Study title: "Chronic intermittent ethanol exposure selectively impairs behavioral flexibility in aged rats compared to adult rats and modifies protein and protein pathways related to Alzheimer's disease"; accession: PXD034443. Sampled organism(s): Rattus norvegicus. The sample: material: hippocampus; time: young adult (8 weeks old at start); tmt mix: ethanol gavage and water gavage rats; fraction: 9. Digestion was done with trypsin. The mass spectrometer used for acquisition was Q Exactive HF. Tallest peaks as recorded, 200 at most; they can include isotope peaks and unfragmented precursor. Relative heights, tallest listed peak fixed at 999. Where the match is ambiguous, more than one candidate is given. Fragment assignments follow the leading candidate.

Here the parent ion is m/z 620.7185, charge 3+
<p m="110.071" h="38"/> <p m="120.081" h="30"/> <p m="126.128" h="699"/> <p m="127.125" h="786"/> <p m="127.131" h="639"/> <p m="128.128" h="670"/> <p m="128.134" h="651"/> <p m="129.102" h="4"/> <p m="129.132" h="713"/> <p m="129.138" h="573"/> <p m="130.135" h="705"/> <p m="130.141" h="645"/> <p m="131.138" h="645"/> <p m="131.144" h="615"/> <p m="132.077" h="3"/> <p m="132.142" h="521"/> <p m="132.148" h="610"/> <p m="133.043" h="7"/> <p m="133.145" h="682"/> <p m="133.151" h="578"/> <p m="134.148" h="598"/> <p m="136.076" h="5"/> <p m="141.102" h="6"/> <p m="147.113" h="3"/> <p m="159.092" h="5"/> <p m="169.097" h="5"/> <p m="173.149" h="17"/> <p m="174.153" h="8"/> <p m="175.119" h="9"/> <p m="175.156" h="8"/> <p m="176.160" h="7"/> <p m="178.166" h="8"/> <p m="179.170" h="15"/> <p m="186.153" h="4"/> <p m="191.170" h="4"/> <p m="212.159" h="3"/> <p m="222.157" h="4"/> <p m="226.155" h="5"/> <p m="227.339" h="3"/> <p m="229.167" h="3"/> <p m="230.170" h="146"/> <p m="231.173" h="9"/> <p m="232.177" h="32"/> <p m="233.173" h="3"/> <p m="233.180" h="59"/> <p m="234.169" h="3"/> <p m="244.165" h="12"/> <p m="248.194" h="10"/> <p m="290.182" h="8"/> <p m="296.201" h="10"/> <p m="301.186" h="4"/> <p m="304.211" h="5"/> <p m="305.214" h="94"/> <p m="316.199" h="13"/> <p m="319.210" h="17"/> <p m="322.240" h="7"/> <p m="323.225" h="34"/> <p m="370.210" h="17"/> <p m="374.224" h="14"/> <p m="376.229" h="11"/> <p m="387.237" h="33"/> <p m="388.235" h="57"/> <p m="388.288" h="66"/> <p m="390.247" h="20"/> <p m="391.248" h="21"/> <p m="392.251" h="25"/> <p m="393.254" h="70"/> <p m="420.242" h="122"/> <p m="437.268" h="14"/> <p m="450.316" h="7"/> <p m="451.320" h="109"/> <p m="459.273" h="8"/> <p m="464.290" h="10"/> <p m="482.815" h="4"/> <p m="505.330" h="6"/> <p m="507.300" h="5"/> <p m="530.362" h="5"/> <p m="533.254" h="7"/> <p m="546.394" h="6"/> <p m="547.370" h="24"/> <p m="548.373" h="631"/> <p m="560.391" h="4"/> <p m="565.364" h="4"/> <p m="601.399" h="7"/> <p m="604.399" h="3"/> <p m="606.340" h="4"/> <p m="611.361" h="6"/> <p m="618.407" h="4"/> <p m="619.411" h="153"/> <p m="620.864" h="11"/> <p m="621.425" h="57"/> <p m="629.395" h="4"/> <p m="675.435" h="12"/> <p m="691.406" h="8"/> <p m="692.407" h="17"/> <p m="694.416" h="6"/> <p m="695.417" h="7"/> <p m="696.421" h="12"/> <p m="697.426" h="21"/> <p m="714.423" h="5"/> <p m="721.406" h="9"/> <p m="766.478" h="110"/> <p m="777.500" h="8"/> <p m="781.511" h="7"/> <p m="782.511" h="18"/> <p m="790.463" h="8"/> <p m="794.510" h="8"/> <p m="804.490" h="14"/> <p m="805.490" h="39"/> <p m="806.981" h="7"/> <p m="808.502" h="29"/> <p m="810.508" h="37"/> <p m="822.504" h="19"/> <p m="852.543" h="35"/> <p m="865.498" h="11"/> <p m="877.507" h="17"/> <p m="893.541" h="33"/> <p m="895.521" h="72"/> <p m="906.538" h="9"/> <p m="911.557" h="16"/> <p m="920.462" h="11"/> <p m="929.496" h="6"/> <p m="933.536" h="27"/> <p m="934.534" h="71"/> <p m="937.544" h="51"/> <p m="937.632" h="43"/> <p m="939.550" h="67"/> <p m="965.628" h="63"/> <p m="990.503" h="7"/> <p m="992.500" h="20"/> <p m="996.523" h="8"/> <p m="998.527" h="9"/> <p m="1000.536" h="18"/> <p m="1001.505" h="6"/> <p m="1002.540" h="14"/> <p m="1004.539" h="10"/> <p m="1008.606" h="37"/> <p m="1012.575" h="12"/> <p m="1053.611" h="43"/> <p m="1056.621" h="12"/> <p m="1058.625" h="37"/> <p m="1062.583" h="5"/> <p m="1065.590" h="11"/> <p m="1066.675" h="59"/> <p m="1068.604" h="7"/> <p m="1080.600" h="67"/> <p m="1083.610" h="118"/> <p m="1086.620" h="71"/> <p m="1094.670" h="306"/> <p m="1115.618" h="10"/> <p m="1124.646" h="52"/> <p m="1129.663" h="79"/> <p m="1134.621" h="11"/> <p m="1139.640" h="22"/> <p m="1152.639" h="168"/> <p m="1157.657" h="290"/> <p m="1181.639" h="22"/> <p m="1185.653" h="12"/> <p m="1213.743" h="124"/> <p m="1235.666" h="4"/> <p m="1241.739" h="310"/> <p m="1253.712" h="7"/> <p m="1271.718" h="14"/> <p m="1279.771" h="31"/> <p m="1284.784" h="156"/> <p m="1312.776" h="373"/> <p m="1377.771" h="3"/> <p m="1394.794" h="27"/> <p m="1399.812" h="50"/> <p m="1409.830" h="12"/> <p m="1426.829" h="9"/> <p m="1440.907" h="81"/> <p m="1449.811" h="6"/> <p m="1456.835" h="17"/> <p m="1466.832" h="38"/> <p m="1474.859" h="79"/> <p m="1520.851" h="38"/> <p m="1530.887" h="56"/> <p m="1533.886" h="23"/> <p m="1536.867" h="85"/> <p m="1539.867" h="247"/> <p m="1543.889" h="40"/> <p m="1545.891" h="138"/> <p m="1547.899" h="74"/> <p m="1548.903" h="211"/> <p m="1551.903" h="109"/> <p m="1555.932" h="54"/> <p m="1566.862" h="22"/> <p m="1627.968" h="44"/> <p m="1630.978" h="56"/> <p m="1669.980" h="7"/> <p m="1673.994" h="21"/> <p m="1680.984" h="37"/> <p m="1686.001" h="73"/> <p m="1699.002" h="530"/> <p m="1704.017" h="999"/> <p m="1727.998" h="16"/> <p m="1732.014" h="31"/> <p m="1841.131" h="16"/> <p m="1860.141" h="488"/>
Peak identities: imm(F) = 120.081 | reporter ion = 126.128 | reporter ion = 127.125 | reporter ion = 127.131 | reporter ion = 128.128 | reporter ion = 128.134 | reporter ion = 129.132 | reporter ion = 129.138 | reporter ion = 130.135 | reporter ion = 130.141 | reporter ion = 131.138 | reporter ion = 131.144 | reporter ion = 132.142 | reporter ion = 132.148 | reporter ion = 133.145 | reporter ion = 133.151 | reporter ion = 134.148 | intact tag = 305.214 | a1 = 392.251 | b1 = 420.242 | y1 = 451.320 | y2-H2O = 530.362 | y2 = 548.373 | y3-H2O = 601.399 | int(K[+304.2071]LE) = 675.435 | y4 = 766.478 | int(K[+304.2071]LEF) = 822.504 | b2 = 852.543 | y5-H2O = 877.507 | y5 = 895.521 | a3 = 937.632 | b3 = 965.628 | y6 = 1008.606 | a4 = 1066.675 | b4 = 1094.670 | a5 = 1213.743 | b5 = 1241.739 | a6 = 1284.784 | b6 = 1312.776 | b7 = 1409.830 | y7 = 1440.907 | precursor = 1860.141
Best candidate: [+304.2071]-DK[+304.2071]LEFAPK[+304.2071] [0.99]
Modifications: a TMTpro tag on the N-terminus, a TMTpro tag on K2 and a TMTpro tag on K8; Elemental formula: C68[13C]21H145N13[15N]6O22; Mass error: -0.1 ppm; Share of listed intensity explained: 69%; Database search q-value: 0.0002; Protein: Small integral membrane protein 12 (Smim12, D4ACP2); Species: Rattus norvegicus; Measured neutral mass: 1859.134 Da